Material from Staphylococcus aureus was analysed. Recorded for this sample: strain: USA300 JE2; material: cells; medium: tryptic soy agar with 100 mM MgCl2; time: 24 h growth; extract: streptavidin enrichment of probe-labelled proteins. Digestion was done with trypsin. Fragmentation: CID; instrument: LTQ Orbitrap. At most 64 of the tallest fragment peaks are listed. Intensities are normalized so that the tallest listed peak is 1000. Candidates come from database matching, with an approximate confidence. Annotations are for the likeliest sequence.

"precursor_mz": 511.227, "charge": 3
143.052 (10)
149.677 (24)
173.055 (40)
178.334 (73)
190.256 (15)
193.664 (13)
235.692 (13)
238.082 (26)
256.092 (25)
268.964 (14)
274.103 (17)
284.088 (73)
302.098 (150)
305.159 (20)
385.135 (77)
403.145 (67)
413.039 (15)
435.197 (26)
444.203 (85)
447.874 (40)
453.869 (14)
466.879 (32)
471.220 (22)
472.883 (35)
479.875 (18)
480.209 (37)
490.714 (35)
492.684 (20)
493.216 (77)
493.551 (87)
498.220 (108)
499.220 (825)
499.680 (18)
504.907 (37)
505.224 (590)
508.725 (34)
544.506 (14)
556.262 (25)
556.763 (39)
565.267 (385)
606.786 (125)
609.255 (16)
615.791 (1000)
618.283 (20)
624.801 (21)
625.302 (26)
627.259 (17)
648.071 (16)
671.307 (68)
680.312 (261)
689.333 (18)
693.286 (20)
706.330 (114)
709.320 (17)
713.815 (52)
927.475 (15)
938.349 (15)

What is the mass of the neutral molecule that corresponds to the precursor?
1530.659 Da, found by subtracting 1.00728 from the m/z and multiplying the difference by 3.

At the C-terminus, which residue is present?
K, that is, lysine.

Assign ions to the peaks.
305.159 is y5²⁺, 444.203 is y7²⁺, 508.725 is y8²⁺, 565.267 is y9²⁺, 615.791 is y10²⁺, 680.312 is y11²⁺, 472.883 is y12³⁺, 173.055 is b2, 302.098 is b3, 403.145 is b4, 693.286 is b12²⁺, 706.330 is y6-H2O, 435.197 is y7-H2O²⁺, 556.262 is y9-H2O²⁺, 606.786 is y10-H2O²⁺, 671.307 is y11-H2O²⁺, 284.088 is b3-H2O, 385.135 is b4-H2O, 498.220 is b5-H2O, 627.259 is b6-H2O, 274.103 is a3, 505.224 is parent-H2O³⁺

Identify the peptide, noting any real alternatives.
DGETIEYDHTSHK (99%)